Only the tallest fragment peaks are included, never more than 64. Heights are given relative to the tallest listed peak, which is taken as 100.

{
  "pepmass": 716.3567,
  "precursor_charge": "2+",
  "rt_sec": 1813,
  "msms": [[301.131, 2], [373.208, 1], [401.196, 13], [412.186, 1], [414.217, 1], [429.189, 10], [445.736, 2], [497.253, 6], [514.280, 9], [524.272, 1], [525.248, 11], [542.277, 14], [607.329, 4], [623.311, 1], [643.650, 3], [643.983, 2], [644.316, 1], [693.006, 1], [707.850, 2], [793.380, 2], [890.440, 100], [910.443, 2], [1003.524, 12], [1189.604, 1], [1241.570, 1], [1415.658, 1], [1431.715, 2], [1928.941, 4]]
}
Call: GANWIPADSFPTR (confidence 90%)
Formula: C65H94N18O19 | Calculated mass: 1430.6943 Da | Cleavages seen: 4 of 12 | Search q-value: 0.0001 | Residues the ladder does not order: G1-N3, A7-R13
Fragment annotation: [(301.131, "internal-NW"), (401.196, "a4"), (414.217, "internal-NWI"), (429.189, "b4"), (514.280, "a5"), (525.248, "b5-NH3"), (542.277, "b5"), (707.850, "p-NH3++"), (793.380, "y7"), (890.440, "y8"), (1003.524, "y9"), (1189.604, "y10"), (1431.715, "p")]

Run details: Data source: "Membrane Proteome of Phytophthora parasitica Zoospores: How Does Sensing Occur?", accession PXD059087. Organism(s): Phytophthora nicotianae. Conditions of this sample: material: zoospore flagella membrane fraction; time: zoospore stage; medium: V8 liquid medium, then 2% water agar for 7 days, zoospores released in water; extract: membrane-enriched (Mem-PER), SDS-PAGE gel band in-gel tryptic digest. The sample was digested using trypsin. Acquired on timsTOF Pro.